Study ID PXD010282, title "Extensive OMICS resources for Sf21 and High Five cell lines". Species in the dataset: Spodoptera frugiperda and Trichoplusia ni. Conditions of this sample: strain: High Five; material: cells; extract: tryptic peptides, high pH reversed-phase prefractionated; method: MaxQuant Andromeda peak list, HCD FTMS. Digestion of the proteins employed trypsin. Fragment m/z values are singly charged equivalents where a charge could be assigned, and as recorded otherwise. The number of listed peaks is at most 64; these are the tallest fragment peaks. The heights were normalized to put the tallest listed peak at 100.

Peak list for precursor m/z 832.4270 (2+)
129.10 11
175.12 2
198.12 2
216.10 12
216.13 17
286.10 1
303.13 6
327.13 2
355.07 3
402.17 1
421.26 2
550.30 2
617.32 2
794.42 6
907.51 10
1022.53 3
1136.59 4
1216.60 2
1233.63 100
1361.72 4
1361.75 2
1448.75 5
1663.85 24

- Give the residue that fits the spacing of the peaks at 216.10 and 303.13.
  The spacing of 87.03 matches serine (S), whose residue mass is 87.03.

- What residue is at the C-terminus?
  Arginine, symbol R.

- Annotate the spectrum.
  y1 175.12, SK-H2O internal 198.12, b2 216.10, SK internal 216.13, b3-NH3 286.10, b3 303.13, PND internal 327.13, y3 421.26, y4 550.30, y10^2+ 617.32, y6 794.42, y7 907.51, y8 1022.53, y9 1136.59, y10-NH3 1216.60, y10 1233.63, y11 1361.72, y12 1448.75, p 1663.85

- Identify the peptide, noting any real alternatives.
  SQSKPNDIMLEVFR, 0.99

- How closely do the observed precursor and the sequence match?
  The error is -0.3 ppm relative to the theoretical m/z of 832.4272.

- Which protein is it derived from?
  non-specific serine/threonine protein kinase (LOC118274441, A0A9R0DC50, Spodoptera frugiperda), residues 401 to 414 (shared; other genes: 1).

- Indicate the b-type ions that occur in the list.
  b2 and b3.